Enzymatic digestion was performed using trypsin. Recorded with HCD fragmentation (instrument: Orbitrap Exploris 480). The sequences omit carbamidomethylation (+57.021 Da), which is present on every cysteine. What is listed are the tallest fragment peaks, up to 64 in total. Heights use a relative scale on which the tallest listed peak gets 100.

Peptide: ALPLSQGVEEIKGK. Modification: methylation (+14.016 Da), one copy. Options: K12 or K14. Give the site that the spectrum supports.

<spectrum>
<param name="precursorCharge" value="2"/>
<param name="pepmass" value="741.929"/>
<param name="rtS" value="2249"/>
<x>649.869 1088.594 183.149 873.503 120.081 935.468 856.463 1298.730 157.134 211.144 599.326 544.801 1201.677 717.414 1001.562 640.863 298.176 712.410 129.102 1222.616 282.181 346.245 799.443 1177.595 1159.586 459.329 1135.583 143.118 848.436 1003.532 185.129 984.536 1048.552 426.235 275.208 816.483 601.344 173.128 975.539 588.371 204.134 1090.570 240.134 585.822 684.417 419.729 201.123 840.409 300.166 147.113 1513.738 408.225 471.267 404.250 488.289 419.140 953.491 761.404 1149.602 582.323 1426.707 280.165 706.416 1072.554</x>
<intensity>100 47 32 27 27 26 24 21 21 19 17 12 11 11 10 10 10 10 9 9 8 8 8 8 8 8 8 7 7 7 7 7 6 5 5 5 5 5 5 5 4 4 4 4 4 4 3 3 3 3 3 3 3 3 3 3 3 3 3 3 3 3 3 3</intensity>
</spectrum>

For y1 at 147.113 and y2 at 204.134, K12 gives a match and placement on K14 gives none. The modification is on K12: ALPLSQGVEEIK[+14.0157]GK.

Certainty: 0.90
Assigned peaks: 147.113 = y1, 204.134 = y2, 346.245 = y3, 459.329 = y4, 588.371 = y5, 717.414 = y6, 816.483 = y7, 873.503 = y8, 1001.562 = y9, 1088.594 = y10, 544.801 = y10++, 1201.677 = y11, 601.344 = y11++, 1298.730 = y12, 649.869 = y12++, 706.416 = y13++, 185.129 = b2, 282.181 = b3, 129.102 = y1-H2O, 984.536 = y9-NH3, 640.863 = y12-H2O++, 157.134 = a2, 173.128 = int. LS-CO, 183.149 = int. LP-CO, 201.123 = int. LS, 211.144 = int. LP, 280.165 = int. PLS-H2O, 298.176 = int. PLS, 426.235 = int. PLSQ, 582.323 = int. PLSQGV